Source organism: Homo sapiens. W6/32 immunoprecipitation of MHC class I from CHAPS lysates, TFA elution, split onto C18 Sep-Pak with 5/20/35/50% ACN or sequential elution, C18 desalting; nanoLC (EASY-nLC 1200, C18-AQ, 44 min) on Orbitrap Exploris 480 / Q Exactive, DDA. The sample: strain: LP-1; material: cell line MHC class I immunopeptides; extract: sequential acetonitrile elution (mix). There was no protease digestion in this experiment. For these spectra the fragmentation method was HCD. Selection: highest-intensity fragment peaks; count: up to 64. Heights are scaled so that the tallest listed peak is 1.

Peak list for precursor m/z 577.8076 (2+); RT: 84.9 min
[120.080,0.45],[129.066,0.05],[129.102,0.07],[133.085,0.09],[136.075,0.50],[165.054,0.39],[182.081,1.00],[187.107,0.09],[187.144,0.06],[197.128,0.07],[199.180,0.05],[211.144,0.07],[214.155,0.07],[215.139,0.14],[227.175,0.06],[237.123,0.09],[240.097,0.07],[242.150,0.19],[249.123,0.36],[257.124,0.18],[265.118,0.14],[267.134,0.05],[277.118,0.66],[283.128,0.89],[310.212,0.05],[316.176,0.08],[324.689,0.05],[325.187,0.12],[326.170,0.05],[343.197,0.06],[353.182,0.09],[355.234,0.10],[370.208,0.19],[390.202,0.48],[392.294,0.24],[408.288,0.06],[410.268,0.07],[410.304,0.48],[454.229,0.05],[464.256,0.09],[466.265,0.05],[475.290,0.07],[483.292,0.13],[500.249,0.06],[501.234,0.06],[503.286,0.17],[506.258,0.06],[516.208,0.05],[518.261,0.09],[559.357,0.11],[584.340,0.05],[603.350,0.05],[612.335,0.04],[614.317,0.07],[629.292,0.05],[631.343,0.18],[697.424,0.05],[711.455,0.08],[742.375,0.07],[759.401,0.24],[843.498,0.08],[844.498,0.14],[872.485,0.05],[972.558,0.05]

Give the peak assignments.
182.081 -> y_1+ +Y, 283.128 -> y_2+ +T, 277.118 -> b_2+ +FE, 390.202 -> b_3+ +L, 503.286 -> b_4+ +L, 631.343 -> b_5+ +Q, 759.401 -> b_6+ +Q, 872.485 -> b_7+ +I, 265.118 -> y_2-H2O+, 506.258 -> y_4-H2O+, 614.317 -> b_5-NH3+, 742.375 -> b_6-NH3+, 249.123 -> a_2+, 475.290 -> a_4+, 603.350 -> a_5+, 187.144 -> internal IT-CO, 197.128 -> internal IT-H2O, 199.180 -> internal LL-CO, 214.155 -> internal LQ-CO, 215.139 -> internal IT, 227.175 -> internal LL, 242.150 -> internal LQ, 257.124 -> internal QQ, 325.187 -> internal QIT-H2O, 343.197 -> internal QIT, 355.234 -> internal LLQ, 370.208 -> internal LQQ, 483.292 -> internal LLQQ, 120.080 -> immonium F, 136.075 -> immonium Y

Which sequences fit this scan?
FELLQQITY
ID confidence: 99%